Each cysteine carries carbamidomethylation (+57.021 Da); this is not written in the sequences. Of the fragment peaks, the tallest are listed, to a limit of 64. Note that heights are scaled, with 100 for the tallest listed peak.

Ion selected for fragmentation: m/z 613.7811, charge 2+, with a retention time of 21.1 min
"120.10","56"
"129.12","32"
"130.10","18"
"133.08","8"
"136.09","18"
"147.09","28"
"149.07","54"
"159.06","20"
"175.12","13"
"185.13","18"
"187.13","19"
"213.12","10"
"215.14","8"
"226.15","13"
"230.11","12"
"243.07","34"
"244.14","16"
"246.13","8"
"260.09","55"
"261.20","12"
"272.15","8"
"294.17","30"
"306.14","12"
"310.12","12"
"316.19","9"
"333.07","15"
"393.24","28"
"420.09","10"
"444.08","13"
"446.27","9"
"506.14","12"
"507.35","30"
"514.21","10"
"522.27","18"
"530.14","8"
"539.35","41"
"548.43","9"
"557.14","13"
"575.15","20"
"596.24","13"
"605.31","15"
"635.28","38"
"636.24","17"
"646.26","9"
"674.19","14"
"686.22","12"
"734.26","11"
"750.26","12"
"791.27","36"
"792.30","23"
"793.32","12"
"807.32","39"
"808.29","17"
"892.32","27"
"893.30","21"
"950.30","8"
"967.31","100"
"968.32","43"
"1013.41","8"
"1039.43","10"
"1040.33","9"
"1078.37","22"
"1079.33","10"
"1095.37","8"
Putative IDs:
1) MQCGDLEVFK [99%]
Mods: only the fixed ones
Calculated mass: 1225.5471 Da
Precursor mass error: +0.4 ppm
Share of listed intensity explained: 50%
Cleavages seen: 9 of 9
Species: Drosophila melanogaster
Stretches of unproven order: none
Fragment annotation:
mz,ion
120.10,Imm-F
129.12,y(1)-18
147.09,y(1)
243.07,b(2)-17
260.09,b(2)
294.17,y(2)
393.24,y(3)
420.09,b(3)
522.27,y(4)
539.35,y(9)-18(2+)
548.43,y(9)(2+)
575.15,b(5)-17
635.28,y(5)
636.24,y(5)+i
750.26,y(6)
807.32,y(7)
808.29,y(7)+i
950.30,y(8)-17
967.31,y(8)
968.32,y(8)+i
1095.37,y(9)

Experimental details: The study covers Drosophila melanogaster and Homo sapiens. Experimental condition: strain: S2. The enzyme used for digestion was trypsin. Acquisition was done on Orbitrap Fusion. The fragment scans are low resolution (about ±0.5 m/z).